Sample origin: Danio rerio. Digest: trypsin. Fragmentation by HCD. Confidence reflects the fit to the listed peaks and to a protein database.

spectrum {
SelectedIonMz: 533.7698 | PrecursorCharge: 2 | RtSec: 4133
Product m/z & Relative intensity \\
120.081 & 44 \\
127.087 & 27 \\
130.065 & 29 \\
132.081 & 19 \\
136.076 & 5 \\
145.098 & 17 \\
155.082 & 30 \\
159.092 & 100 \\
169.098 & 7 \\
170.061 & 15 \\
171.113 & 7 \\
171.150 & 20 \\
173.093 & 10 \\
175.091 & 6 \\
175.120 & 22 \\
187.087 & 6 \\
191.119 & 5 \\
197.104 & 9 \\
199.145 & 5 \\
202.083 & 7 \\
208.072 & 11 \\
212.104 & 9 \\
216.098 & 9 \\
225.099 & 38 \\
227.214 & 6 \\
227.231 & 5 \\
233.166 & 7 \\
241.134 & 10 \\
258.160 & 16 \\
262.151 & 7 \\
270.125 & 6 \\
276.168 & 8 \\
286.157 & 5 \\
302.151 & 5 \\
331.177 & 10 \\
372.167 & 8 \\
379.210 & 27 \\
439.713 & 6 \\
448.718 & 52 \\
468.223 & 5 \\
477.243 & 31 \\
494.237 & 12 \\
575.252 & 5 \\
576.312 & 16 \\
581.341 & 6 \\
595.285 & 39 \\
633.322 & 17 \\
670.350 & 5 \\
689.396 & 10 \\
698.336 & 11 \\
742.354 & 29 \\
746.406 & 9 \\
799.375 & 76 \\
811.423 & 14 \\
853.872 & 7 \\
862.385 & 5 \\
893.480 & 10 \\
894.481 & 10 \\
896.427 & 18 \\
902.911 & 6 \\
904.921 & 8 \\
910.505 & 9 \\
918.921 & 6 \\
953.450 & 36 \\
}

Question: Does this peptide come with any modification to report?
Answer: No, none to report.

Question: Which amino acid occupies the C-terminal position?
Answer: It is arginine (R).

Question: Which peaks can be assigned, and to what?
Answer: y7 at 799.375; y8(2+) at 448.718; Imm-F at 120.081; y5 at 595.285; y9 at 953.450; y6 at 742.354; y3 at 379.210; y1 at 175.120; y8 at 896.427; y4 at 494.237; internal GPG at 212.104; b2 at 171.113; y8-H2O(2+) at 439.713; internal PGFTDG at 575.252; y9-H2O(2+) at 468.223; internal PGF at 302.151

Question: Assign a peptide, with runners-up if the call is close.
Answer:
1) IGPGFTDGFR, probability 99%
Further peaks fit a co-eluting peptide: KPDIDEIVLVGGSTR, charge 3, m/z 533.63; its peaks: y2 at 276.168; y5 at 477.243; y6 at 576.312; y7 at 689.396; b6 at 698.336; b7 at 811.423